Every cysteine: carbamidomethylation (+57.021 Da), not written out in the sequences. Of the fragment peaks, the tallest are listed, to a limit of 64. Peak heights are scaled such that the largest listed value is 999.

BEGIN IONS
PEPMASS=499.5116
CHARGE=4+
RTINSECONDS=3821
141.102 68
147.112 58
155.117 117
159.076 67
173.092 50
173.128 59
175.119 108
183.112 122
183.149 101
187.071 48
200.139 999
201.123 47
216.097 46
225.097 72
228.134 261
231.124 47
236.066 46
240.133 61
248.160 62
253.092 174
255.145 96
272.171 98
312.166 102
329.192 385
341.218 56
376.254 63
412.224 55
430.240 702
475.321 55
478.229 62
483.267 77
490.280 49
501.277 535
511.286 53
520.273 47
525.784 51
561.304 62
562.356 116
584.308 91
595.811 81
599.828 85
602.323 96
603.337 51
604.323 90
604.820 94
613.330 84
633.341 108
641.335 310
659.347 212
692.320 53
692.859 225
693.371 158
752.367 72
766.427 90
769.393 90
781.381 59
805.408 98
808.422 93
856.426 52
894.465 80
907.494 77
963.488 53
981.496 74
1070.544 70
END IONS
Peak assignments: y1+ +R 175.119, y2+ +P 272.171, y3+ +G 329.192, y4+ +T 430.240, y5+ +A 501.277, y6+ +T 602.323, y7+ +G 659.347, b2+ +NI 228.134, b3+ +L 341.218, b9++ 525.784, b10++ +A 561.304, b11++ +S 604.820, y2-NH3+ 255.145, y3-NH3+ 312.166, y5-H2O+ 483.267, y6-H2O+ 584.308, y7-H2O+ 641.335, y8-H2O+ 769.393, y9-H2O+ 856.426, b11-H2O++ 595.811, a2+ 200.139, AS internal 159.076, TA internal 173.092, SL-CO internal 173.128, SL-H2O internal 183.112, DA internal 187.071, SL internal 201.123, SQ internal 216.097, HS internal 225.097
Peptide call: NILEKHSLDASQGTATGPR [near certain, 99%]
Calculated mass: 1994.0181 Da; Bond coverage: 12 of 18; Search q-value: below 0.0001; Observed mass: 1994.017 Da

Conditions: The study's record names Homo sapiens and Mus musculus. The proteins underwent trypsin digestion. These spectra were measured on Q Exactive.